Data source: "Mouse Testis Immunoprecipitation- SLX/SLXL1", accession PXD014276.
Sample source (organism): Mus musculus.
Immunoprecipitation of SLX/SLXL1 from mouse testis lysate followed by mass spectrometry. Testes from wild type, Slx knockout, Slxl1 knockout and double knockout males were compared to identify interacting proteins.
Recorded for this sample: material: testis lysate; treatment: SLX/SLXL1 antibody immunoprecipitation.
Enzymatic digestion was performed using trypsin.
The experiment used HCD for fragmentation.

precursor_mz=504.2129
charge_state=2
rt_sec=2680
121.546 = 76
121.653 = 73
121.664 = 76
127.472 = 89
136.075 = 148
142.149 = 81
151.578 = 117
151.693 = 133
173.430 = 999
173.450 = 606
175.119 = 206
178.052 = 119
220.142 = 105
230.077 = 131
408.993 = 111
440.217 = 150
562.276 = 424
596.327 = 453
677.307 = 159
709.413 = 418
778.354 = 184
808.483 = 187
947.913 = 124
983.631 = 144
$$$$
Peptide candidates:
1) DNTDSWNR: very high, 99%
Calculated monoisotopic mass: 1006.4104 Da | Share of listed intensity explained: 21% | Precursor neutral mass: 1006.411 Da | Residues the ladder does not order: D1-N2, S5-N7
Assignments: y1 = 175.119, y4 = 562.276, y5 = 677.307, y6 = 778.354, b2 = 230.077